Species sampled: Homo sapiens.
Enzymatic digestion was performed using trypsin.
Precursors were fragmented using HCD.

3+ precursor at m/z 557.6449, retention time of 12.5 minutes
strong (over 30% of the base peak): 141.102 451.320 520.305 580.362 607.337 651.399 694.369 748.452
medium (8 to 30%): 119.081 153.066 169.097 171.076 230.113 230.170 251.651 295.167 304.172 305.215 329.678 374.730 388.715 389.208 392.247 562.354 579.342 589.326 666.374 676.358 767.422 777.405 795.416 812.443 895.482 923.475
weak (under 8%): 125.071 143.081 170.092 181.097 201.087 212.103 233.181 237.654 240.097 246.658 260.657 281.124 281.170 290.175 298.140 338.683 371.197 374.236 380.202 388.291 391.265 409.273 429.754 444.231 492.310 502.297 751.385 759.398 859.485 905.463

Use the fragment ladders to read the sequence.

The uncharged mass of the precursor at m/z 557.6449 (3+) is 1669.913 Da.

y ladder, starting at 19.018 for water plus a proton, read from the C-terminus:
y1 451.320: +432.302 = K(+304.21)
y2 580.362: +129.042 = E
y3 651.399: +71.037 = A
y4 748.452: +97.053 = P
Difference between MH+ and the last y ion: 922.47 = a gap of unknown composition

b series, read from the N-terminus, starting from a proton (1.007):
b1 392.247: +391.240 = S with the terminal +304.21
b2 520.305: +128.058 = Q
b3 607.337: +87.032 = S
b4 694.369: +87.032 = S
b5 795.416: +101.047 = T
b6 923.475: +128.059 = Q

Result: (tmtpro)-SQSSTQPAEK(tmtpro), 1669.913 Da (calculated).

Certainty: 99%
Labelled peaks:
  141.102 internal PA-CO
  169.097 internal PA
  201.087 internal AE
  212.103 internal TQ-H2O
  230.113 internal TQ
  298.140 internal PAE
  305.215 tag ion
  374.730 y(4)^2+
  392.247 b(1)
  429.754 y(5)-H2O^2+
  451.320 y(1)
  492.310 a(2)
  502.297 b(2)-H2O
  520.305 b(2)
  562.354 y(2)-H2O
  579.342 a(3)
  580.362 y(2)
  589.326 b(3)-H2O
  607.337 b(3)
  651.399 y(3)
  666.374 a(4)
  676.358 b(4)-H2O
  694.369 b(4)
  748.452 y(4)
  767.422 a(5)
  777.405 b(5)-H2O
  795.416 b(5)
  859.485 y(5)-NH3
  895.482 a(6)
  905.463 b(6)-H2O
  923.475 b(6)